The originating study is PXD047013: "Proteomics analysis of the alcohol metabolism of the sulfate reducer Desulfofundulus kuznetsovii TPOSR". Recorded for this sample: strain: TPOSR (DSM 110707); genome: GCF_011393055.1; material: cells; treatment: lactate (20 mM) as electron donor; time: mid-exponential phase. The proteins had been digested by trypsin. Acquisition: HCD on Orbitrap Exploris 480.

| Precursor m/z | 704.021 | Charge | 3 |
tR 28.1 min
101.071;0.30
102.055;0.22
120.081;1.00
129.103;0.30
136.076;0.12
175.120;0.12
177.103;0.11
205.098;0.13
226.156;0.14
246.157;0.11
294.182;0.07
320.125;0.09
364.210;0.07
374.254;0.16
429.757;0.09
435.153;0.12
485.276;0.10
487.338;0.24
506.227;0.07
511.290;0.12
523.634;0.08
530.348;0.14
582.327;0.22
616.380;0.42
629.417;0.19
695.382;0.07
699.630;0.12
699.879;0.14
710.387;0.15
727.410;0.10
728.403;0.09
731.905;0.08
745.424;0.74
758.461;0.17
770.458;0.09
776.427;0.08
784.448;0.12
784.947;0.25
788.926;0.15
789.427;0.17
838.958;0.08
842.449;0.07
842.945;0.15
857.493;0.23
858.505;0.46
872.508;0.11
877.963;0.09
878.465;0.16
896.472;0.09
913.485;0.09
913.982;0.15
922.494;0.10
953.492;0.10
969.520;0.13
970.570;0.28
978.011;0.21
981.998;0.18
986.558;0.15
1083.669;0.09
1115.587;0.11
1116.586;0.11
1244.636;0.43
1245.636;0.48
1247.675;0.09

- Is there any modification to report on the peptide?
  No.

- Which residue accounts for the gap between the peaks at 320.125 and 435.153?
  The gap equals 115.028 and corresponds to aspartate (D), which has a residue mass of 115.027.

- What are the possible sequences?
  FGDDVNTDYIISGKYKFK
Confidence: fairly high, 90%

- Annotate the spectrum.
  immonium F	120.081
y1-H2O	129.103
y8	970.570
y7	857.493
y17^2+	981.998
y13^2+ isotope	789.427
y13^2+	788.926
b2	205.098
b4	435.153
immonium Y	136.076
a2	177.103
y16^2+	953.492
y6	770.458
y9	1083.669
b3	320.125
y12^2+	731.905
y2	294.182